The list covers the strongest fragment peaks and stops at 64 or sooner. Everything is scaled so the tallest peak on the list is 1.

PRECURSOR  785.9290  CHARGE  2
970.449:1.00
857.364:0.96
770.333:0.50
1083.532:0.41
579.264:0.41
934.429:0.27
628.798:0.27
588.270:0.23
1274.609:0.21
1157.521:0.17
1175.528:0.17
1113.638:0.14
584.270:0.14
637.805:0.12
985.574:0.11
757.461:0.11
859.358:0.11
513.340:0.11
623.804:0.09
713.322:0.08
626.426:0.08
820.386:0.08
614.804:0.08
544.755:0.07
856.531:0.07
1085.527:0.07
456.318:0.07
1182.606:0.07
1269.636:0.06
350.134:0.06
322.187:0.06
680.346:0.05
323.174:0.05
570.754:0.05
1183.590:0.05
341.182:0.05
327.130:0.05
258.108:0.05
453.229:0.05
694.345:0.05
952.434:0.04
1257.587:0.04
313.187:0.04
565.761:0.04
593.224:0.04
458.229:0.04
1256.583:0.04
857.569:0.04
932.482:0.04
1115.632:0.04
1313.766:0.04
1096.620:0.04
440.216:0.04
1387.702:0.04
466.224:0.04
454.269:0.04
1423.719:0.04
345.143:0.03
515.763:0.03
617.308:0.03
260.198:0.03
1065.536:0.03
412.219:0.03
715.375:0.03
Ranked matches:
#1 GAESLQEVMLGPVLK [90%]
Formula: C69H119N17O22S | Mass error: -0.1 ppm | From protein: PhoH-like protein (MXAN_4738, Q1D373) | Residues: 100-114
Assignments: 258.108 = b3; 260.198 = y2; 327.130 = b4-H2O; 345.143 = b4; 440.216 = b5-H2O; 456.318 = y4; 458.229 = b5; 513.340 = y5; 626.426 = y6; 757.461 = y7; 856.531 = y8; 985.574 = y9; 1096.620 = y10-NH3; 1113.638 = y10; 1313.766 = y12
Further peaks fit a co-eluting peptide: YADQDKVNPGSVILSGEMMFR (3+, m/z 786.38): 322.187 = y2; 350.134 = b3; 453.229 = y3; 584.270 = y4; 593.224 = b5; 770.333 = y6; 820.386 = b7; 857.364 = y7; 934.429 = b8; 970.449 = y8; 1083.532 = y9; 1175.528 = b11; 1182.606 = y10; 1269.636 = y11; 1274.609 = b12; 1423.719 = y13

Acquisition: The sample comes from Myxococcus xanthus DK 1622. Enzyme: trypsin. MS/MS on Orbitrap Exploris 480, fragmentation by HCD.